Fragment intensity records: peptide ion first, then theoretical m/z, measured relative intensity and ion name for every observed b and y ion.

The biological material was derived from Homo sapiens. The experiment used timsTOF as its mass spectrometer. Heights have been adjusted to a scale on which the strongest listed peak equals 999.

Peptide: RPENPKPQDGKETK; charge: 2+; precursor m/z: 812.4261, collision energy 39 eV
562.32 [999] "y5+"
805.41 [584] "y7+"
902.46 [481] "y8+"
1062.53 [236] "b9+"
1127.61 [490] "y10+"

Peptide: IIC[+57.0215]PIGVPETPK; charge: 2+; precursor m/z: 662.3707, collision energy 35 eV
387.21 [565] "b3+"
571.31 [999] "y5+"
654.36 [352] "b6+"
670.38 [270] "y6+"
727.40 [396] "y7+"
753.43 [176] "b7+"
840.48 [270] "y8+"
937.54 [390] "y9+"
1080.58 [195] "b10+"
1097.57 [974] "y10+"

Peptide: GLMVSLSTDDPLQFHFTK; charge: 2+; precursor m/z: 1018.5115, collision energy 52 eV
248.16 [100] "y2+"
302.15 [833] "b3+"
395.23 [821] "y3+"
401.22 [710] "b4+"
488.25 [955] "b5+"
532.29 [511] "y4+"
679.36 [999] "y5+"
688.37 [122] "b7+"
1017.55 [721] "y8+"
1132.58 [322] "y9+"
1247.61 [688] "y10+"
1435.69 [821] "y12+"
1635.80 [300] "y14+"

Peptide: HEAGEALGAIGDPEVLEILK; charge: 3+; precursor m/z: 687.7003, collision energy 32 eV
383.18 [624] "b8++"
395.17 [408] "b4+"
418.70 [691] "b9++"
470.79 [433] "y8++"
475.24 [999] "b10++"
502.32 [591] "y4+"
524.21 [300] "b5+"
528.30 [549] "y9++"
595.25 [158] "b6+"
708.33 [433] "b7+"
714.48 [500] "y6+"
765.35 [425] "b8+"
836.39 [641] "b9+"
940.57 [191] "y8+"
1112.62 [516] "y10+"
1225.70 [75] "y11+"

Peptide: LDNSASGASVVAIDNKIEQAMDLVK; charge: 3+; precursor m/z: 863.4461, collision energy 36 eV
430.19 [747] "b4+"
474.29 [313] "y4+"
501.23 [747] "b5+"
588.26 [391] "b6+"
676.37 [391] "y6+"
716.32 [539] "b8+"
758.91 [539] "y13++"
893.49 [938] "y16++"
933.47 [999] "y8+"
937.01 [791] "y17++"
956.98 [704] "b19++"
1001.04 [782] "y19++"
1001.49 [408] "b11+"
1044.55 [547] "y20++"
1058.02 [417] "b21++"
1080.07 [400] "y21++"